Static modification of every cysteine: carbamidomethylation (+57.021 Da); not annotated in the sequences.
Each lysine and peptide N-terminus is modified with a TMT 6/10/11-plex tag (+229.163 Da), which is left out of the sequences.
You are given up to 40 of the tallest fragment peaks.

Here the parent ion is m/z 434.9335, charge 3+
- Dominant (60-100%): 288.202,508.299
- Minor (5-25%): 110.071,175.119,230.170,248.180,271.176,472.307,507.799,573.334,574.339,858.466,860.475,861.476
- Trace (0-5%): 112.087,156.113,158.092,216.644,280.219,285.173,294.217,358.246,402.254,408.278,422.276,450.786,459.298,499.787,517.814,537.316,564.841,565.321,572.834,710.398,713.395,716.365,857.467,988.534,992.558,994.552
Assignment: KQQGDLR (99%)
Mods: only the fixed ones
Chemical formula: C50[13C]8H101N15[15N]2O16
Monoisotopic mass: 1301.7821 Da
Backbone bonds with an ion: 6 of 6
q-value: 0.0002
From protein: 26S proteasome regulatory subunit rpn5-like protein (CTHT_0014020, G0S1L4)
Taxon: Chaetomium thermophilum
Annotation:
ion	m/z
y1	175.119
y2	288.202
y6	716.365
b1^2	294.217
b2^2	358.246
b3^2	422.276
b4^2	450.786
b5^2	508.299
b6^2	564.841
y1-NH3	158.092
y2-NH3	271.176
b5-NH3^2	499.787
imm R-NH3	112.087
cleaved tag	230.170

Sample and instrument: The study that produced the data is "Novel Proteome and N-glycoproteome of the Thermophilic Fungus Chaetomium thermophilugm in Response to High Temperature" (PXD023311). Derived from Thermochaetoides thermophila. Conditions of this sample: strain: CGMCC 3.17990; material: mycelium; medium: CCM medium; time: 3 days growth; temperature: 30, 50 and 55 °C mixed in one TMT set; fraction: 10. Proteins were cut into peptides with trypsin. MS2 spectra: HCD, acquired on Q Exactive Plus.